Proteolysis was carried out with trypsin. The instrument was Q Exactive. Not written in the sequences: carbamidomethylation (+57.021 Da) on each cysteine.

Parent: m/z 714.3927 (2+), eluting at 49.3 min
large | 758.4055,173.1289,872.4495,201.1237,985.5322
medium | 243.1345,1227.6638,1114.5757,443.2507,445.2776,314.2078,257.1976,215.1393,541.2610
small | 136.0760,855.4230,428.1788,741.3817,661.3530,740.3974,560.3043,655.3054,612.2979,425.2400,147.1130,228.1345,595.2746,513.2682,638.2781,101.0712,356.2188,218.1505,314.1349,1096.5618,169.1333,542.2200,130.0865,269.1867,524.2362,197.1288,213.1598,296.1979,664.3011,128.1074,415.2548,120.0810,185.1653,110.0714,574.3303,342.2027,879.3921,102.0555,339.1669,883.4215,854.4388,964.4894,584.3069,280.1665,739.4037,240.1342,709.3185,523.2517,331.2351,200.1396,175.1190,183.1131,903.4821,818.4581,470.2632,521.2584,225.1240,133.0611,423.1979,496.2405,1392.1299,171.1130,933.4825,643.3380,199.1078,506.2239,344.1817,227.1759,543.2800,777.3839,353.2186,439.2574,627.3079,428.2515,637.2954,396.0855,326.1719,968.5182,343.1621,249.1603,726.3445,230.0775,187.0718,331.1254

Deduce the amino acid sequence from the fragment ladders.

Neutral mass 1426.771 Da (precursor m/z 714.3927, 2+).

y ions read from the C-terminal end; the starting point is water plus a proton (19.018):
y1 147.1130: +128.0952 = K
y2 218.1505: +71.0375 = A
y3 331.2351: +113.0846 = L/I
y4 445.2776: +114.0425 = N
y5 560.3043: +115.0267 = D
y6 661.3530: +101.0487 = T
y7 758.4055: +97.0525 = P
y8 872.4495: +114.0440 = N
y9 985.5322: +113.0827 = L/I
y10 1114.5757: +129.0435 = E
y11 1227.6638: +113.0881 = L/I
MH+ - last y ion: 200.11 = a gap (could be L/I + S, or T + V, in either order)

Beginning at a proton (1.007), read the b ions from the N-terminus:
b2 201.1237: +200.1164 = a gap (could be L/I + S, or T + V, in either order)
b3 314.2078: +113.0841 = L/I
b4 443.2507: +129.0429 = E

These steps get as far as [gap 200.1164]LELNPTDNLAK, leaving the gaps open. Any L could be I.

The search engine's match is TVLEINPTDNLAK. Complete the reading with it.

200.1164: TV, 200.116 by calculation
The whole peptide comes to 1426.767 Da, against 1426.771 measured.

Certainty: very high, 99%
Peak assignments: imm E 102.0555, y1-NH3 130.0865, y1 147.1130, internal-PT-CO 171.1130, a2 173.1289, b2-H2O 183.1131, internal-VL-CO 185.1653, internal-PT 199.1078, y2-H2O 200.1396, b2 201.1237, internal-VL 213.1598, internal-LE-CO 215.1393, y2 218.1505, internal-LE-H2O 225.1240, internal-IN 228.1345, internal-DN 230.0775, internal-LE 243.1345, b3-H2O 296.1979, internal-PTD 314.1349, b3 314.2078, internal-TDN 331.1254, y3 331.2351, internal-VLE 342.2027, internal-DNL 343.1621, internal-LEI 356.2188, a4 415.2548, b4-H2O 425.2400, internal-NPTD 428.1788, y4-NH3 428.2515, b4 443.2507, y4 445.2776, internal-LEIN 470.2632, internal-PTDNL 541.2610, y5-NH3 543.2800, y5 560.3043, internal-PTDNLA 612.2979, y6-H2O 643.3380, y6 661.3530, y7-H2O 740.3974, y7-NH3 741.3817, y7 758.4055, y8-H2O 854.4388, y8-NH3 855.4230, y8 872.4495, y9 985.5322, y10-H2O 1096.5618, y10 1114.5757, y11 1227.6638